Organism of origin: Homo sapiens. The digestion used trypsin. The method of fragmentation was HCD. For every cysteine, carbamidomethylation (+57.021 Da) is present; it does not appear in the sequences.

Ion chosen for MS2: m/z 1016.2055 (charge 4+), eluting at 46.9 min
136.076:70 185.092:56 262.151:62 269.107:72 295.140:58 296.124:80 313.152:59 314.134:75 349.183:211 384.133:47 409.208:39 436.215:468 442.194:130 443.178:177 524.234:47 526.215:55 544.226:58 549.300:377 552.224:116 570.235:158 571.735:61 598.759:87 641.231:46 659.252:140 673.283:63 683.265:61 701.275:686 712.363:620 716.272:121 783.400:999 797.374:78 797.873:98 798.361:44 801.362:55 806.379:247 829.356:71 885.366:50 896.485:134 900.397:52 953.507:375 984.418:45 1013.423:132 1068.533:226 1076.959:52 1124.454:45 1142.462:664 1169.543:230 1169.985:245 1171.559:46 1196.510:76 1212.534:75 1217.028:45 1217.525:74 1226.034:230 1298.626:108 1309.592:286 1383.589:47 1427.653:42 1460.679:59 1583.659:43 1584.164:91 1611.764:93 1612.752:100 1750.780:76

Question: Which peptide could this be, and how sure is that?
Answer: HMDSVMPSQEPPVDDKNEDADLPSEETDGIAYISSSR - almost certain

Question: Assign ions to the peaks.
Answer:
| m/z | ion |
|---|---|
| 783.400 | y7 |
| 701.275 | b6 |
| 1142.462 | b10 |
| 712.363 | y6 |
| 436.215 | y4 |
| 549.300 | y5 |
| 953.507 | y9 |
| 806.379 | y15^2 |
| 1226.034 | b22^2 |
| 1068.533 | y10 |
| 349.183 | y3 |
| 443.178 | internal PSEE |
| 570.235 | b5 |
| 659.252 | internal PSEETD |
| 896.485 | y8 |
| 1013.423 | b9 |
| 442.194 | internal PSQE |
| 552.224 | b5-18 |
| 1298.626 | y12 |
| 797.873 | y15-17^2 |
| 1611.764 | y15 |
| 1584.164 | b29^2 iso1 |
| 296.124 | internal PSE-18 |
| 797.374 | y15-18^2 |
| 314.134 | internal PSE |
| 1217.525 | b22-18^2 iso1 |
| 269.107 | b2 |
| 136.076 | imm Y |
| 673.283 | a6 |
| 262.151 | y2 |
| 571.735 | b10^2 |
| 683.265 | b6-18 |
| 313.152 | internal PSQ |
| 1460.679 | y27^2 |
| 544.226 | internal PSEET |
| 295.140 | internal PSQ-18 |
| 185.092 | internal PS |
| 885.366 | b8 |
| 384.133 | b3 |
| 524.234 | internal PPVDD |
| 1124.454 | b10-18 |
| 1217.028 | b22-18^2 |
| 1583.659 | b29^2 |
| 409.208 | internal PPVD |

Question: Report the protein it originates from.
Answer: Protein kinase C zeta type (PRKCZ, Q05513), residues 183 to 219.

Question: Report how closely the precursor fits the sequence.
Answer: +3.4 ppm, based on a calculated m/z of 1016.2020.

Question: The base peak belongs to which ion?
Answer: What appears at m/z 783.400 is y7, namely the last 7 residues (AYISSSR), charge 1+.

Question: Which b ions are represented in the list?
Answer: b2, b3, b5, b6, b8, b9, b10, b22 and b29.